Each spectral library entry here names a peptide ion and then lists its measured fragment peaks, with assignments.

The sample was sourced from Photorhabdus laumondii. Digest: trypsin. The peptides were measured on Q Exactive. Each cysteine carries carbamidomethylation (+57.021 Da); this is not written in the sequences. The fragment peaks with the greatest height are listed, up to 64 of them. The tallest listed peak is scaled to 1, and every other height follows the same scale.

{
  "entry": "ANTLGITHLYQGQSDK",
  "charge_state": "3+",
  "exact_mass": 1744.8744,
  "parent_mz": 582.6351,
  "msms": [[129.102, 0.30, "y1-H2O"], [130.087, 0.19, "y1-NH3"], [136.076, 0.14, "imm Y"], [141.066, 0.26], [143.118, 0.13, "LG-CO internal"], [147.113, 0.26, "y1"], [150.058, 0.14], [158.093, 0.13, "a2"], [169.061, 0.32, "b2-NH3"], [169.134, 0.08], [171.113, 0.10, "LG internal"], [175.119, 0.25], [186.088, 0.64, "b2"], [187.071, 0.11], [187.144, 0.22, "TL-CO internal"], [197.129, 0.09, "TL-H2O internal"], [200.140, 0.22], [201.124, 0.11], [215.139, 0.10, "TL internal"], [216.099, 0.09, "NT internal"], [219.149, 0.28], [228.135, 0.10], [239.114, 0.20, "TH internal"], [241.131, 0.07], [247.144, 0.13], [262.139, 0.11, "y2"], [269.125, 0.33, "b3-H2O"], [272.160, 0.15, "TLG internal"], [287.135, 0.24, "b3"], [299.098, 0.09], [305.161, 0.19], [311.171, 0.13], [337.187, 0.12], [349.173, 0.19, "y3"], [352.197, 0.08, "ITH internal"], [355.198, 0.13], [362.172, 0.25], [409.219, 0.10, "GITH internal"], [453.227, 0.17], [454.217, 0.10], [468.219, 0.25], [494.311, 0.08], [522.305, 0.15], [534.252, 0.26, "y5"], [538.268, 0.43], [552.951, 0.07], [553.283, 0.10], [560.286, 0.20], [564.259, 0.27], [565.248, 0.16], [566.217, 0.08], [588.787, 0.36, "y10++"], [645.299, 0.11], [662.310, 0.18, "y6"], [665.330, 0.10, "y12-NH3++"], [673.839, 1.00, "y12++"], [730.382, 0.37, "y13++"], [780.905, 0.29, "y14++"], [825.373, 0.58, "y7"], [829.411, 0.09, "y15-NH3++"], [838.382, 0.11], [938.458, 0.41, "y8"], [1075.519, 0.18, "y9"], [1176.565, 0.15, "y10"]]
}
Probability: 0.99

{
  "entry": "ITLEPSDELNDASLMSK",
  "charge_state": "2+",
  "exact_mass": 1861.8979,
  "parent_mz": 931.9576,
  "msms": [[129.103, 0.05, "y1-H2O"], [142.123, 0.02], [147.113, 0.03, "y1"], [185.092, 0.03, "PS internal"], [187.144, 0.19, "a2"], [197.129, 0.22, "b2-H2O"], [209.140, 0.06], [215.139, 0.41, "b2"], [216.139, 0.03, "y2-H2O"], [227.103, 0.03, "EP internal"], [234.145, 0.11, "y2"], [237.135, 0.05], [243.134, 0.19, "LE internal"], [265.191, 0.03], [300.119, 0.09, "PSD internal"], [307.144, 0.03], [310.213, 0.52, "b3-H2O"], [326.171, 0.04, "TLE-H2O internal"], [328.151, 0.03], [328.223, 0.08, "b3"], [344.182, 0.18, "TLE internal"], [365.185, 0.08, "y3"], [411.152, 0.03], [413.239, 0.05], [420.228, 0.04], [429.163, 0.05, "EPSD internal"], [429.271, 0.12, "a4"], [439.260, 0.04, "b4-H2O"], [457.266, 0.15, "b4"], [478.271, 0.05, "y4"], [512.308, 0.05], [540.190, 0.03], [542.247, 0.04, "PSDEL internal"], [544.321, 0.03], [565.302, 0.08, "y5"], [576.270, 0.03], [636.340, 0.11, "y6"], [672.383, 0.02], [689.356, 0.03], [694.825, 0.04, "y13-H2O++"], [703.827, 0.51, "y13++"], [751.367, 0.07, "y7"], [771.316, 0.05], [803.423, 0.03], [865.409, 0.15, "y8"], [874.458, 0.05], [913.513, 0.09], [929.384, 0.03], [978.493, 0.10, "y9"], [987.545, 0.03], [1024.464, 0.04], [1042.461, 0.04], [1102.571, 0.03], [1107.537, 0.08, "y10"], [1173.511, 0.03], [1222.562, 0.08, "y11"], [1302.194, 0.03], [1302.682, 0.08], [1309.596, 0.11, "y12"], [1388.641, 0.06, "y13-H2O"], [1406.649, 1.00, "y13"], [1517.682, 0.05, "y14-H2O"], [1535.688, 0.09, "y14"], [1648.776, 0.04, "y15"]]
}
Probability: 0.99

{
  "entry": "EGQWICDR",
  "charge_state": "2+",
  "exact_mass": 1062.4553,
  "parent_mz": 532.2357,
  "msms": [[75.056, 0.02], [84.045, 0.17, "imm E-H2O"], [86.097, 0.53, "imm L/I"], [101.072, 0.41, "imm Q"], [102.056, 0.09, "a1"], [110.072, 0.03], [129.066, 0.11], [129.103, 0.04], [130.065, 0.04], [141.066, 0.04], [147.113, 0.03], [157.134, 0.03], [158.093, 0.04, "y1-NH3"], [159.077, 0.03, "a2"], [159.092, 0.37, "imm W"], [169.061, 0.21, "b2-H2O"], [175.119, 0.30, "y1"], [185.130, 0.02], [185.165, 0.43], [186.088, 0.32, "GQ internal"], [187.071, 0.03, "b2"], [187.088, 0.02, "GQ internal isotope"], [204.098, 0.04], [213.160, 0.16], [269.124, 0.05], [272.176, 0.05, "WI-CO internal"], [280.090, 0.03], [282.134, 0.03, "y4++"], [284.197, 0.02], [287.138, 0.02, "a3"], [290.146, 0.12, "y2"], [297.119, 0.42, "b3-H2O"], [300.171, 0.02, "WI internal"], [315.130, 0.17, "b3"], [333.189, 0.02], [366.660, 0.07, "y5-NH3++"], [375.173, 0.03, "y5++"], [419.214, 0.05], [430.198, 0.18, "y6-H2O++"], [433.151, 0.08, "y3-NH3"], [438.178, 0.18], [439.176, 0.03], [450.177, 1.00, "y3"], [455.204, 0.11], [466.173, 0.10], [480.257, 0.03], [483.200, 0.16, "b4-H2O"], [501.212, 0.04, "b4"], [506.277, 0.02], [546.234, 0.02, "y4-NH3"], [551.262, 0.02], [563.261, 0.76, "y4"], [594.300, 0.06], [665.339, 0.07], [732.314, 0.02, "y5-NH3"], [749.341, 0.69, "y5"], [779.381, 0.10], [833.391, 0.03], [837.422, 0.03], [850.417, 0.33], [860.373, 0.04, "y6-NH3"], [877.401, 0.04, "y6"], [934.423, 0.05, "y7"], [963.498, 0.02]]
}
Probability: 0.99